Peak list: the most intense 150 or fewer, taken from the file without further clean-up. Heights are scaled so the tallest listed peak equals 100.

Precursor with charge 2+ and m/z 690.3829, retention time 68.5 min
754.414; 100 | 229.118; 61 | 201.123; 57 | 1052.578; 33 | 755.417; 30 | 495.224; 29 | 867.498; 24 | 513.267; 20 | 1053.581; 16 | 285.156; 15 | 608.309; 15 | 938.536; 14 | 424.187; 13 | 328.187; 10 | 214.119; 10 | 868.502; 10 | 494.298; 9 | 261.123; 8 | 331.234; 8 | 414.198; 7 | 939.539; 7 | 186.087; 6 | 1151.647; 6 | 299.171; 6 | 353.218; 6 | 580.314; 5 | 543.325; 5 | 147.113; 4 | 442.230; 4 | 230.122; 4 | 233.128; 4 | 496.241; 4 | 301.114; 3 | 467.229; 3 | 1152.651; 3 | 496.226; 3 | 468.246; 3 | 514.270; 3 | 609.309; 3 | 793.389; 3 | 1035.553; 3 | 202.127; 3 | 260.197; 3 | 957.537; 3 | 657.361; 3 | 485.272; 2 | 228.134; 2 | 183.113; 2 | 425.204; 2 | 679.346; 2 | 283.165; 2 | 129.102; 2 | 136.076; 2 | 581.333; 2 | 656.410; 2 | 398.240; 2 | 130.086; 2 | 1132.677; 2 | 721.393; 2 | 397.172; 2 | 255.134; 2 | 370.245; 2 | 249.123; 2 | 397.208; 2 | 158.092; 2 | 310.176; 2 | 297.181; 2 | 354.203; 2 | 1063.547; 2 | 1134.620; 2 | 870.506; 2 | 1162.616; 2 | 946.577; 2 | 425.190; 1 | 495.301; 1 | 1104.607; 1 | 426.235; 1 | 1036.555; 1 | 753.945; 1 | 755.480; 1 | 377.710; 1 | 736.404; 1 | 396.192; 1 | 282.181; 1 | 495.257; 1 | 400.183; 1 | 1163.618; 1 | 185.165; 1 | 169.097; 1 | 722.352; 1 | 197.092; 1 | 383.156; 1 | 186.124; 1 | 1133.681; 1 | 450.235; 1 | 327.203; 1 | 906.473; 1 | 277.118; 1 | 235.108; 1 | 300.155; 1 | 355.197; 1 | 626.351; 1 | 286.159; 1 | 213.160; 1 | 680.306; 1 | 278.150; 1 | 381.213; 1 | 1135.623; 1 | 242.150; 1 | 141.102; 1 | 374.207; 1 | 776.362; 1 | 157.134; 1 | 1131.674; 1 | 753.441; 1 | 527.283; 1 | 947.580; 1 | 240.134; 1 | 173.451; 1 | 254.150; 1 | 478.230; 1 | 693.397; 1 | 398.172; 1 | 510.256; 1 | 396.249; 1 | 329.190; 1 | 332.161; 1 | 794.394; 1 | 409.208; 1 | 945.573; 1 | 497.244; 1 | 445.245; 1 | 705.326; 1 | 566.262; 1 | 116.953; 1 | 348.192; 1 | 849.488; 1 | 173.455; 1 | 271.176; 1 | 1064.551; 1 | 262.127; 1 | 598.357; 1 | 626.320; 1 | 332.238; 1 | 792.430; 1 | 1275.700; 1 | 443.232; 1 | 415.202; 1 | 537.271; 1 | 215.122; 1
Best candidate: DLVNAIPYYAIK (prob. 99%)
Mods: none
Precursor error: +1.2 ppm
Share of listed intensity explained: 83%
Cleavages seen: 10 of 11
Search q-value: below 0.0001
Taxon: Sulfurospirillum multivorans
Residues the ladder does not order: D1-L2
Fragment matches: y1-H2O = 129.10, y1-NH3 = 130.09, imm(Y) = 136.08, y1 = 147.11, internal NA-CO = 158.09, internal LV-CO = 185.17, internal NA = 186.09, internal VN-CO = 186.12, a2 = 201.12, a2 M+1 = 202.13, internal LV = 213.16, internal VN = 214.12, internal VN M+1 = 215.12, b2 = 229.12, b2 M+1 = 230.12, internal PY-CO = 233.13, internal YA = 235.11, y2 = 260.20, internal PY = 261.12, internal PY M+1 = 262.13, internal AIP = 282.18, internal VNA = 285.16, internal VNA M+1 = 286.16, internal NAI = 299.17, b3-H2O = 310.18, internal LVN = 327.20, b3 = 328.19, b3 M+1 = 329.19, y3 = 331.23, y3 M+1 = 332.24, internal YAI = 348.19, internal IPY = 374.21, y6++ = 377.71, internal YYA = 398.17, internal LVNA = 398.24, internal PYY = 424.19, internal PYY M+1 = 425.19, b4-NH3 = 425.20, b4 = 442.23, b4 M+1 = 443.23, internal AIPY = 445.25, a5 = 485.27, y4 = 494.30, internal PYYA = 495.22, b5-H2O = 495.26, y4 M+1 = 495.30, internal PYYA M+1 = 496.23, b5-NH3 = 496.24, b5-NH3 M+1 = 497.24, b5 = 513.27, b5 M+1 = 514.27, internal IPYY = 537.27, a6 = 598.36, internal PYYAI = 608.31, internal PYYAI M+1 = 609.31, b6 = 626.35, y5 = 657.36, y6 = 754.41, y6 M+1 = 755.42, y7 = 867.50, y7 M+1 = 868.50, y8 = 938.54, y8 M+1 = 939.54, y9-NH3 = 1035.55, y9-NH3 M+1 = 1036.56, y9 = 1052.58, y9 M+1 = 1053.58, y10-NH3 = 1134.62, y10-NH3 M+1 = 1135.62, y10 = 1151.65, y10 M+1 = 1152.65

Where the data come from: Species listed for the study: Sulfurospirillum multivorans and Sulfurospirillum cavolei NBRC 109482. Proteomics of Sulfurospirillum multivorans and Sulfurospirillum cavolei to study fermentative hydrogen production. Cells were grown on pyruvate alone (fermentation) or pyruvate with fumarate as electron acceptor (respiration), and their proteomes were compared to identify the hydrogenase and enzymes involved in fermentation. Sample conditions: material: cells; extract: crude extract, short SDS gel cleanup. The protease here was trypsin. The mass spectrometer used was Orbitrap Fusion, with HCD as the fragmentation method.